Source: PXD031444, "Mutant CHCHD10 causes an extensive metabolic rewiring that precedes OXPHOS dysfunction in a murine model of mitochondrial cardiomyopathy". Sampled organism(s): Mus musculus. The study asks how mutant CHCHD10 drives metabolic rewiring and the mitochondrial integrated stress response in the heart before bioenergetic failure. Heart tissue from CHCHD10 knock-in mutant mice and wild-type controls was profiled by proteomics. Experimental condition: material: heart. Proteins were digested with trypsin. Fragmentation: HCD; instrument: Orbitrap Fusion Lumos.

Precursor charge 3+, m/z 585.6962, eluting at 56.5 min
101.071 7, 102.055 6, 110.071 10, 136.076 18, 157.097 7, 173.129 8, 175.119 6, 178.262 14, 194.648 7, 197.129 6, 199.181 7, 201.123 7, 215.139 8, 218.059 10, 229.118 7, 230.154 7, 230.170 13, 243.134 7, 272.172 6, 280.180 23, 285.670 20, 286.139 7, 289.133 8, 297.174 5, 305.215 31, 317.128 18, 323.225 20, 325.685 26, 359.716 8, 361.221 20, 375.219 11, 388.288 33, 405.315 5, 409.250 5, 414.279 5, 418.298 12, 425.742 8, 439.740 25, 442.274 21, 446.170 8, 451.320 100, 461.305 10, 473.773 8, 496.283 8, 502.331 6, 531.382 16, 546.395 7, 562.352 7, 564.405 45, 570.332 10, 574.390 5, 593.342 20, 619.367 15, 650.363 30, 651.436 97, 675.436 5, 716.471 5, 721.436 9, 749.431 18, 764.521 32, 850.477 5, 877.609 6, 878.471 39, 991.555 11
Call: K(tmtpro)C(cam)GVEIISLK(tmtpro)
Confidence in the match: probable, 90%
Other contenders: (tmtpro)-KC(cam)GVEIISLK(tmtpro) - outside chance, 5%
Same sequence; the site is what is uncertain.
PTMs: a TMTpro tag on K1, carbamidomethylation on C2 and a TMTpro tag on K10
Elemental formula: C66[13C]14H141N15[15N]4O21S
Explained intensity: 63%
Bond coverage: 8 of 9
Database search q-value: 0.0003
From protein: Long-chain-fatty-acid--CoA ligase 1 (Acsl1, P41216)
Position in protein: 241-250
Organism: Mus musculus
Peak labels, taking the likeliest candidate:
101.071 7 ?, 102.055 6 imm E, 110.071 10 ?, 136.076 18 ?, 157.097 7 int GV, 173.129 8 int IS-28, 175.119 6 ?, 178.262 14 ?, 194.648 7 ?, 197.129 6 ?, 199.181 7 ?, 201.123 7 int IS, 215.139 8 int EI-28, 218.059 10 int C(cam)G, 229.118 7 int VE, 230.154 7 ?, 230.170 13 ?, 243.134 7 int EI, 272.172 6 ?, 280.180 23 ?, 285.670 20 ?, 286.139 7 int GVE, 289.133 8 ?, 297.174 5 b2^2, 305.215 31 tag ion, 317.128 18 int C(cam)GV, 323.225 20 ?, 325.685 26 b3^2, 359.716 8 ?, 361.221 20 ?, 375.219 11 b4^2, 388.288 33 ?, 405.315 5 a1, 409.250 5 ?, 414.279 5 ?, 418.298 12 ?, 425.742 8 ?, 439.740 25 b5^2, 442.274 21 ?, 446.170 8 int C(cam)GVE, 451.320 100 y1, 461.305 10 ?, 473.773 8 ?, 496.283 8 b6^2, 502.331 6 ?, 531.382 16 ?, 546.395 7 y2-18, 562.352 7 ?, 564.405 45 y2, 570.332 10 ?, 574.390 5 ?, 593.342 20 b2, 619.367 15 ?, 650.363 30 b3, 651.436 97 y3, 675.436 5 ?, 716.471 5 ?, 721.436 9 a4, 749.431 18 b4, 764.521 32 y4, 850.477 5 a5, 877.609 6 y5, 878.471 39 b5, 991.555 11 b6